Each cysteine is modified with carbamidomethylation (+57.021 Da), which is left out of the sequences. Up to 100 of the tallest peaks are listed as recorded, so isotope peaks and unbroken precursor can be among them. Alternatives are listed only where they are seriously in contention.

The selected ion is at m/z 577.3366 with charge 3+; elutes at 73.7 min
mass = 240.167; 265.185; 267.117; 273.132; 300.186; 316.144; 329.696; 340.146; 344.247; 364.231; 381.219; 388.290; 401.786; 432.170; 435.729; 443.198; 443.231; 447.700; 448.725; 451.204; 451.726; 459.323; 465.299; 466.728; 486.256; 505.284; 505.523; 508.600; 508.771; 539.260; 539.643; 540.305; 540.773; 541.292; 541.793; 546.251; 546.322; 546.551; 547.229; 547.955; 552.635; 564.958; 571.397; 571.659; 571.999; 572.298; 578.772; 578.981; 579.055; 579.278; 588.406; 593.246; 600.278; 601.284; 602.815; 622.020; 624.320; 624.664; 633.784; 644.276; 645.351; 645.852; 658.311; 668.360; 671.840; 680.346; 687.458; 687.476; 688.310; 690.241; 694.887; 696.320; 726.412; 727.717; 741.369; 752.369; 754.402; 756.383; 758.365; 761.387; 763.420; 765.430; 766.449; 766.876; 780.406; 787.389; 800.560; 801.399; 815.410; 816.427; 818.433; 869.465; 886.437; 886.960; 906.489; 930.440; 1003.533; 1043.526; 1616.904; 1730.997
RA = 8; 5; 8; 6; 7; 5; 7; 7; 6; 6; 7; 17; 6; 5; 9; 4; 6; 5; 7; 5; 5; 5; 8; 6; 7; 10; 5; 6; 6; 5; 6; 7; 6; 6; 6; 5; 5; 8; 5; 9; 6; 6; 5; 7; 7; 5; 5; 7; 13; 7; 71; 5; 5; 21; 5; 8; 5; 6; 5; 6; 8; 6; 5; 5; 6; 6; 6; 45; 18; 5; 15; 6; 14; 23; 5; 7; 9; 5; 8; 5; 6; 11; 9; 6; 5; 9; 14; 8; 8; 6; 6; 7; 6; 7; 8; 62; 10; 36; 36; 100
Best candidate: LSDKELDEIVSIIKK
Confidence in the match: 0.99
Calculated monoisotopic mass: 1728.9873 Da | Error: +0.4 ppm | Explained intensity: 32% | Bonds covered: 6 of 14 | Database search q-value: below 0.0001 | Source protein: Predicted transcriptional regulator (SAMN05444388_104374, A0A1M5N177) | Residues: 110-124 | Organism: Flavobacterium johnsoniae | Neutral mass: 1728.988 Da | Residues the ladder does not order: S2-D7, S11-I12, I13-K15
What each peak is: [(388.29, "y3"), (588.41, "y5"), (687.48, "y6"), (344.25, "y6^2+"), (800.56, "y7"), (465.30, "y8^2+"), (1616.90, "y14"), (539.64, "y14^3+"), (801.40, "b7"), (930.44, "b8"), (1043.53, "b9"), (668.36, "b6-H2O"), (571.66, "parent-NH3^3+"), (486.26, "int. DKEL")]

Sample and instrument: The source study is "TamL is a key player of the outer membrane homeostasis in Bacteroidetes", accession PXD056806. The sample was prepared from Flavobacterium johnsoniae. Recorded for this sample: medium: CYE medium. Proteins were cut into peptides with trypsin. Analysis was carried out on timsTOF Pro.